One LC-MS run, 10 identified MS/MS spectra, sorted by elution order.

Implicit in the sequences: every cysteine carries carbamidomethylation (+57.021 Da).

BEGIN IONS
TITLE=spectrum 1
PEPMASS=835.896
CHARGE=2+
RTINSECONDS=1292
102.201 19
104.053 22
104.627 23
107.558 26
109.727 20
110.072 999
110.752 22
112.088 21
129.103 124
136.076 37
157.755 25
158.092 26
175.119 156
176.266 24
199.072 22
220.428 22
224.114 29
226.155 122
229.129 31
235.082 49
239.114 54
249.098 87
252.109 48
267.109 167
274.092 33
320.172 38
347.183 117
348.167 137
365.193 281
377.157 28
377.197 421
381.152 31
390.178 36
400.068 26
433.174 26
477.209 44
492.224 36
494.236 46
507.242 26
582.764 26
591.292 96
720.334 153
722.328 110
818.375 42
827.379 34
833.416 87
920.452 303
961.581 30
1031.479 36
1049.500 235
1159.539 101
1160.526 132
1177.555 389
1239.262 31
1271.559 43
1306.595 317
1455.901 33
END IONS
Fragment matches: [(110.072, "imm. H"), (377.197, "y3"), (1177.555, "y10"), (1306.595, "y11"), (920.452, "y8"), (365.193, "b3"), (1049.500, "y9"), (267.109, "int. HE"), (175.119, "y1"), (720.334, "y6"), (348.167, "b3-NH3"), (1160.526, "y10-NH3"), (347.183, "b3-H2O"), (722.328, "y12 2+"), (1159.539, "y10-H2O"), (591.292, "y5"), (833.416, "y7"), (249.098, "int. HE-H2O"), (239.114, "int. HE-CO"), (252.109, "int. NH"), (494.236, "b4"), (477.209, "b4-NH3"), (1031.479, "y9-H2O"), (492.224, "y4"), (827.379, "precursor-NH3 2+"), (229.129, "y2-NH3"), (381.152, "int. NHE"), (224.114, "int. NH-CO"), (158.092, "y1-NH3"), (104.053, "imm. M"), (112.088, "imm. R-NH3")]
Putative IDs:
1. LNHEQESLEVDMAR (99%)

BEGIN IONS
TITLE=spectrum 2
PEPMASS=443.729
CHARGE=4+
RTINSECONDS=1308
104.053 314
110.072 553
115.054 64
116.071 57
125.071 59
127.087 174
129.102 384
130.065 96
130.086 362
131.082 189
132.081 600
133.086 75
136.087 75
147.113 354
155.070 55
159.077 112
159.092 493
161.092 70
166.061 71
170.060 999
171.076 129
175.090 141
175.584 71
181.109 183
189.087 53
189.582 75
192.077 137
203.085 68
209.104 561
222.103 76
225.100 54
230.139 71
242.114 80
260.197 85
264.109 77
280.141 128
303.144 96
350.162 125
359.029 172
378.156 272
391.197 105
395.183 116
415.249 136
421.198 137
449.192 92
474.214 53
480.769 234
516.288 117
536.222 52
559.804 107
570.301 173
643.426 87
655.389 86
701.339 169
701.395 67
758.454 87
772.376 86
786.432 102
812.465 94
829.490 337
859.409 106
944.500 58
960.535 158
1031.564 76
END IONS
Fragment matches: [(110.072, "imm. H"), (159.092, "imm. W"), (129.102, "y1-H2O"), (130.086, "y1-NH3"), (147.113, "y1"), (829.490, "y7"), (104.053, "imm. M"), (480.769, "y8 2+"), (960.535, "y8"), (415.249, "y7 2+"), (280.141, "int. AHA"), (516.288, "y9 2+"), (395.183, "b3"), (559.804, "y10 2+"), (812.465, "y7-NH3"), (643.426, "y5"), (758.454, "y6"), (260.197, "y2"), (1031.564, "y9"), (474.214, "int. MADR"), (189.087, "b3-H2O 2+")]
Putative IDs:
1. WAHASTSAMADRINIK (99%)

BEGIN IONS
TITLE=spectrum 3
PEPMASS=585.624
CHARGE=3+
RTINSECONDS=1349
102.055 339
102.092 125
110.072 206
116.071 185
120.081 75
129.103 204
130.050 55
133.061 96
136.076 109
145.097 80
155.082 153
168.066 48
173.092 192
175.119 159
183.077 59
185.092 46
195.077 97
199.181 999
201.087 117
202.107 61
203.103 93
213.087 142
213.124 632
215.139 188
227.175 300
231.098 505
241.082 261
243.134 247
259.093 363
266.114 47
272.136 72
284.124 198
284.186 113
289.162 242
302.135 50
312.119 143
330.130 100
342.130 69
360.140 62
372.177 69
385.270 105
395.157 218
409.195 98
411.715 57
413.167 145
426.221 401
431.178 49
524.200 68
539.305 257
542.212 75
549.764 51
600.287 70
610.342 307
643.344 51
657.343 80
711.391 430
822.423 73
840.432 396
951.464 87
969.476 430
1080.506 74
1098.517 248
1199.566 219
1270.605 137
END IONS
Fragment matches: [(199.181, "a2"), (231.098, "int. TE"), (969.476, "y8"), (711.391, "y6"), (426.221, "y3"), (840.432, "y7"), (259.093, "int. EE"), (102.055, "imm. E"), (610.342, "y5"), (227.175, "b2"), (241.082, "int. EE-H2O"), (539.305, "y4"), (1098.517, "y9"), (243.134, "int. LE"), (289.162, "y2"), (1199.566, "y10"), (110.072, "imm. H"), (284.124, "int. EAT-H2O"), (173.092, "int. AT"), (215.139, "int. LE-CO"), (175.119, "y1"), (155.082, "int. AT-H2O"), (312.119, "int. EEA-H2O"), (213.087, "int. TE-H2O"), (1270.605, "y11"), (201.087, "int. EA"), (330.130, "int. EEA"), (409.195, "y3-NH3"), (203.103, "int. TE-CO"), (951.464, "y8-H2O"), (145.097, "int. AT-CO"), (657.343, "b6"), (1080.506, "y9-H2O"), (822.423, "y7-H2O"), (272.136, "y2-NH3"), (600.287, "y10 2+"), (342.130, "int. TEE-H2O"), (372.177, "int. LEE"), (360.140, "int. TEE"), (183.077, "int. EA-H2O"), (411.715, "y7-H2O 2+"), (549.764, "y9 2+"), (302.135, "int. EAT"), (431.178, "int. EEAT")]
Putative IDs:
1. ILEEATEEETALHNR (99%)

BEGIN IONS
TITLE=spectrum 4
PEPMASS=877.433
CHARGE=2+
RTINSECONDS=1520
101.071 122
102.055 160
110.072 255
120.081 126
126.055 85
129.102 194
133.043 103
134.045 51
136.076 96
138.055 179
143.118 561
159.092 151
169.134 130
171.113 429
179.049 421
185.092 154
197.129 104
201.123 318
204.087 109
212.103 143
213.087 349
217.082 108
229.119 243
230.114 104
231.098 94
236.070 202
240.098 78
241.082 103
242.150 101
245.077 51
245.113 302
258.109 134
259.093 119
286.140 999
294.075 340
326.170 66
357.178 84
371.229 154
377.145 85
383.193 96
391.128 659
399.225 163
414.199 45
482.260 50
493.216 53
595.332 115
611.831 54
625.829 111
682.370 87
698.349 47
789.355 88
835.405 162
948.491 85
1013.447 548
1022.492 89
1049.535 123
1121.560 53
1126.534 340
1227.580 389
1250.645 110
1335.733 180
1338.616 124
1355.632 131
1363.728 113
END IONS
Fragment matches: [(286.140, "b3"), (391.128, "y3"), (143.118, "a2"), (1013.447, "y8"), (171.113, "b2"), (179.049, "y1"), (1227.580, "y10"), (213.087, "int. PD"), (294.075, "y2"), (1126.534, "y9"), (201.123, "int. ID-CO"), (110.072, "imm. H"), (229.119, "int. ID"), (1335.733, "a12"), (399.225, "b4"), (102.055, "imm. E"), (185.092, "int. PD-CO"), (371.229, "a4"), (212.103, "int. QT-H2O"), (1355.632, "y11"), (1338.616, "y11-NH3"), (101.071, "imm. Q"), (1363.728, "b12"), (625.829, "b11 2+"), (1250.645, "b11"), (230.114, "int. QT"), (133.043, "imm. C(cam)"), (242.150, "int. LQ"), (789.355, "y6"), (682.370, "b12 2+"), (357.178, "int. DLQ"), (326.170, "int. LPD")]
Putative IDs:
1. GIDLQTIHSRELPDC (99%)

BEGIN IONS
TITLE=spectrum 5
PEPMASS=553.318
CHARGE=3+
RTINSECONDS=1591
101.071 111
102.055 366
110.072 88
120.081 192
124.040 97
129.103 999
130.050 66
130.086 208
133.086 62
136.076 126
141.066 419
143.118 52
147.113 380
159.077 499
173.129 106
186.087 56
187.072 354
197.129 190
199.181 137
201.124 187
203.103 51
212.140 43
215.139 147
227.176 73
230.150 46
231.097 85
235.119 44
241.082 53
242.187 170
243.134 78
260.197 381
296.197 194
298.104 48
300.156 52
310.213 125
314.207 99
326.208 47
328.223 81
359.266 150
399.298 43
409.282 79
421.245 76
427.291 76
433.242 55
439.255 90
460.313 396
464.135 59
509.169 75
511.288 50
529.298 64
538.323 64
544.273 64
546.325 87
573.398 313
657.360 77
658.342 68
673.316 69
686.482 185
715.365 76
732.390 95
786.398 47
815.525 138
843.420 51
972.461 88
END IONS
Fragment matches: [(129.103, "y1-H2O"), (159.077, "a2"), (460.313, "y4"), (260.197, "y2"), (147.113, "y1"), (102.055, "imm. E"), (187.072, "b2"), (573.398, "y5"), (130.086, "y1-NH3"), (296.197, "int. ITV-H2O"), (686.482, "y6"), (242.187, "y2-H2O"), (359.266, "y3"), (815.525, "y7"), (310.213, "int. LIT-H2O"), (101.071, "imm. Q"), (314.207, "int. ITV"), (972.461, "b9"), (328.223, "int. LIT"), (427.291, "int. LITV"), (715.365, "b7"), (658.342, "b6"), (529.298, "b5"), (300.156, "b3"), (843.420, "b8"), (511.288, "b5-H2O")]
Putative IDs:
1. GEIKTEGQELITVIK (99%)

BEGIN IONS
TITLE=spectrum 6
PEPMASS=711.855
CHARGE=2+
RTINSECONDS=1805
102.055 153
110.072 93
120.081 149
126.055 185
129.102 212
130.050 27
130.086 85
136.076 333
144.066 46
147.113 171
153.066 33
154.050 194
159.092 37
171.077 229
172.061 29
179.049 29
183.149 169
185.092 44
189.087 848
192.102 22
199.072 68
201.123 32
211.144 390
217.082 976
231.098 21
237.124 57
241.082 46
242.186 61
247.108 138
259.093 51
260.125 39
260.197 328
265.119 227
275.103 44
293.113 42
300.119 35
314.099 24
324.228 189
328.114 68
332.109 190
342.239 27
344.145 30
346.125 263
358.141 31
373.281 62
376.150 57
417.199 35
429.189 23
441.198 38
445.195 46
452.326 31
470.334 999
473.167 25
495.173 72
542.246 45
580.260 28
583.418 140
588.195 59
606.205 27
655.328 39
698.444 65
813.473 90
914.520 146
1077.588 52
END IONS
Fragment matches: [(470.334, "y4"), (217.082, "b2"), (189.087, "a2"), (211.144, "int. IP"), (136.076, "imm. Y"), (260.197, "y2"), (346.125, "b3"), (265.119, "int. YT"), (129.102, "y1-H2O"), (332.109, "int. TDD"), (324.228, "int. IPL"), (147.113, "y1"), (183.149, "int. IP-CO"), (102.055, "imm. E"), (914.520, "y8"), (583.418, "y5"), (247.108, "int. YT-H2O"), (813.473, "y7"), (130.086, "y1-NH3"), (495.173, "int. YTDD"), (328.114, "b3-H2O"), (199.072, "b2-H2O"), (698.444, "y6"), (373.281, "y3"), (242.186, "y2-H2O"), (237.124, "int. YT-CO"), (1077.588, "y9"), (259.093, "int. EE"), (241.082, "int. EE-H2O"), (445.195, "int. TDDI"), (275.103, "int. EY-H2O"), (293.113, "int. EY"), (441.198, "int. DDIP"), (452.326, "y4-H2O"), (344.145, "int. DDI"), (314.099, "int. TDD-H2O"), (231.098, "int. EE-CO")]
Putative IDs:
1. SEEYTDDIPLLK (99%)

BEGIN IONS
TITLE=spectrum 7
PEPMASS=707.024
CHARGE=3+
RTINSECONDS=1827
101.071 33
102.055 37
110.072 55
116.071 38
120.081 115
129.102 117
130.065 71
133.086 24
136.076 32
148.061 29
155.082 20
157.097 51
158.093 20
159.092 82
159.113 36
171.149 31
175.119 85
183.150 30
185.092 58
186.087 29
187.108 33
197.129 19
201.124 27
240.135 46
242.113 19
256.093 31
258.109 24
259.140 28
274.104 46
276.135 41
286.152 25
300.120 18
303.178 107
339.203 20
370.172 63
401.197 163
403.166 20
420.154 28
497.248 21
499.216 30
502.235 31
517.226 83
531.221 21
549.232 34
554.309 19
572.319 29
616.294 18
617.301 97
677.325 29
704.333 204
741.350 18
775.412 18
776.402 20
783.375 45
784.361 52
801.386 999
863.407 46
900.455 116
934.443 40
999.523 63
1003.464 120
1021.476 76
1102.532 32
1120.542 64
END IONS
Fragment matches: [(801.386, "y7"), (704.333, "y6"), (401.197, "y7 2+"), (1003.464, "b9-H2O"), (900.455, "y8"), (120.081, "imm. F"), (303.178, "y2"), (617.301, "y5"), (175.119, "y1"), (159.092, "imm. W"), (1021.476, "b9"), (1120.542, "b10"), (999.523, "y9"), (370.172, "int. PSGQ"), (185.092, "int. PS"), (784.361, "y7-NH3"), (157.097, "int. PS-CO"), (274.104, "b3"), (863.407, "b7"), (783.375, "y7-H2O"), (276.135, "int. FQ"), (934.443, "b8"), (102.055, "imm. E"), (159.113, "int. SV-CO"), (549.232, "b5"), (187.108, "int. SV"), (101.071, "imm. Q"), (1102.532, "b10-H2O"), (256.093, "b3-H2O"), (502.235, "b9-H2O 2+"), (499.216, "int. PSGQE"), (186.087, "int. GQ"), (677.325, "b6"), (286.152, "y2-NH3"), (258.109, "int. QE"), (531.221, "b5-H2O"), (403.166, "b4-H2O"), (158.093, "y1-NH3"), (197.129, "int. VP"), (242.113, "int. PSG")]
Putative IDs:
1. DGTFQKWASVVVPSGQEQR (99%)

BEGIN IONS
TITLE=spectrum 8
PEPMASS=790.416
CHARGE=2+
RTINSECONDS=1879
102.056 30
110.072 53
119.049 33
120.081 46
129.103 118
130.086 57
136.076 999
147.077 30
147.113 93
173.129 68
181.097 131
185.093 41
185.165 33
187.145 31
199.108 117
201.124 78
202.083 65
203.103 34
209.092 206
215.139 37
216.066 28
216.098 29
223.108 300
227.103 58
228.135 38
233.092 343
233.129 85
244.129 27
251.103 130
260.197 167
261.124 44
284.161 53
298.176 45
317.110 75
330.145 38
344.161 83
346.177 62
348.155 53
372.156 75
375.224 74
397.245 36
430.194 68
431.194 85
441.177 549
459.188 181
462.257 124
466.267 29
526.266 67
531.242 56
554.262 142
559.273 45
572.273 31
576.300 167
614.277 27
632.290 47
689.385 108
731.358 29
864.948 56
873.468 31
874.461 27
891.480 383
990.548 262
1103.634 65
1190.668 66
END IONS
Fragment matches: [(136.076, "imm. Y"), (891.480, "y8"), (233.092, "int. YS-H2O"), (223.108, "int. YS-CO"), (990.548, "y9"), (209.092, "b2-H2O"), (459.188, "b4-H2O"), (576.300, "y5"), (260.197, "y2"), (251.103, "int. YS"), (462.257, "y4"), (129.103, "y1-H2O"), (199.108, "a2"), (689.385, "y6"), (147.113, "y1"), (233.129, "int. PY-CO"), (201.124, "int. SL"), (372.156, "b3-H2O"), (317.110, "int. NSD"), (375.224, "y3"), (430.194, "int. LNSD"), (173.129, "int. SL-CO"), (1190.668, "y11"), (202.083, "int. NS"), (1103.634, "y10"), (227.103, "b2"), (130.086, "y1-NH3"), (348.155, "int. PYS"), (559.273, "y5-NH3"), (261.124, "int. PY"), (185.093, "int. TT-H2O"), (330.145, "int. PYS-H2O"), (228.135, "int. LN"), (215.139, "int. TL"), (203.103, "int. TT"), (187.145, "int. TL-CO"), (572.273, "b5-H2O"), (873.468, "y8-H2O"), (102.056, "a1"), (874.461, "y8-NH3")]
Putative IDs:
1. Q[+0.9840]PYSLVTTLNSDLK (99%)

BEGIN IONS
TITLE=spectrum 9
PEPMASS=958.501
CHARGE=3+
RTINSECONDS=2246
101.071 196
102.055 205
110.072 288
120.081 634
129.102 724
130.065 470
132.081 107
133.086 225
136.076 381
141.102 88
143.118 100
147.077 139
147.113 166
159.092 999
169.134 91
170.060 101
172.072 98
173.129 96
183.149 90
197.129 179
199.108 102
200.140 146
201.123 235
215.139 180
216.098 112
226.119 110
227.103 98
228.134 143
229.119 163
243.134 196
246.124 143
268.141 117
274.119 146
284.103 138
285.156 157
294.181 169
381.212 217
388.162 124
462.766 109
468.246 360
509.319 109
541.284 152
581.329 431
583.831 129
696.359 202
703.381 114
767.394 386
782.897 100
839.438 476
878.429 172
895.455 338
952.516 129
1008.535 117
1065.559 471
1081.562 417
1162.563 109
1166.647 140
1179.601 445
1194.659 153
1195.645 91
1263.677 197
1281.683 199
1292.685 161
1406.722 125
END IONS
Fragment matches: [(159.092, "imm. W"), (129.102, "y1-H2O"), (120.081, "imm. F"), (839.438, "b7"), (1065.559, "y10"), (1179.601, "y11"), (581.329, "y5"), (1081.562, "b9"), (767.394, "y7"), (468.246, "y4"), (895.455, "y8"), (201.123, "int. LS"), (381.212, "y3"), (102.055, "imm. E"), (696.359, "y6"), (1281.683, "b11"), (1263.677, "b11-H2O"), (243.134, "int. LE"), (101.071, "imm. Q"), (215.139, "int. LE-CO"), (878.429, "y8-NH3"), (294.181, "y2"), (147.113, "y1"), (229.119, "int. DL"), (1292.685, "y12"), (285.156, "int. LNG"), (1194.659, "b10"), (541.284, "b9 2+"), (274.119, "int. SW"), (200.140, "int. NL-CO"), (228.134, "int. NL"), (246.124, "int. SW-CO"), (1166.647, "a10"), (952.516, "b8"), (1406.722, "y13"), (388.162, "int. SWN"), (268.141, "b2"), (1008.535, "y9"), (216.098, "int. SQ"), (509.319, "b4"), (1162.563, "y11-NH3"), (782.897, "b13-NH3 2+"), (172.072, "int. NG"), (173.129, "int. LS-CO")]
Putative IDs:
1. [-17.0265]-QRLKSQDLELSWNLNGLQADLSSFK (99%)

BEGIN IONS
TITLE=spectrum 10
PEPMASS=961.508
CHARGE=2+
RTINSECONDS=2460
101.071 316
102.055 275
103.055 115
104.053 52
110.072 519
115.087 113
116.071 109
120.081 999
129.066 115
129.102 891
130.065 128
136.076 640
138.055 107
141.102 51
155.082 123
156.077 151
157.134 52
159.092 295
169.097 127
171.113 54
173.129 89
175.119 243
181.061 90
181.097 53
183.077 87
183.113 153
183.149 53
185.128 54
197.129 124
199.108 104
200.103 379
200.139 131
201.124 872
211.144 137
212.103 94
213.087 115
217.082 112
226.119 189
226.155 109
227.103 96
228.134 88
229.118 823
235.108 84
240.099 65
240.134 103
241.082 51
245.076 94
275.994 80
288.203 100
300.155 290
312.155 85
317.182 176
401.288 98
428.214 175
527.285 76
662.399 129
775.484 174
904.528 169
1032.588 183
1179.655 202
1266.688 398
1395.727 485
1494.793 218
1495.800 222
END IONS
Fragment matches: [(120.081, "imm. F"), (201.124, "a2"), (229.118, "b2"), (1395.727, "y11"), (1266.688, "y10"), (200.103, "int. AQ"), (101.071, "imm. Q"), (300.155, "b3"), (102.055, "imm. E"), (175.119, "y1"), (1495.800, "y12 M+1"), (1494.793, "y12"), (1179.655, "y9"), (1032.588, "y8"), (428.214, "b4"), (775.484, "y6"), (904.528, "y7"), (200.139, "int. QV-CO"), (662.399, "y5"), (217.082, "int. ES"), (288.203, "y2"), (401.288, "y3"), (228.134, "int. QV"), (235.108, "int. SF"), (527.285, "b5"), (185.128, "int. LA"), (157.134, "int. LA-CO")]
Putative IDs:
1. DLAQVESFQELNFLLR (99%)

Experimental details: Source organism: Homo sapiens. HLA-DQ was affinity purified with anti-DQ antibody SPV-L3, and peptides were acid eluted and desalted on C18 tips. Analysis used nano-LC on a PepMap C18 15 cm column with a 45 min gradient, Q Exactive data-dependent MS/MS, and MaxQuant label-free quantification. Sample conditions: strain: EBV-transformed B-lymphoblastoid cell line; material: cells; medium: RPMI with 10% fetal calf serum; extract: HLA-DQ bound peptides, anti-DQ affinity purification and acid elution; method: nano-LC C18, Q Exactive data-dependent acquisition, positive mode. Fragmentation | HCD.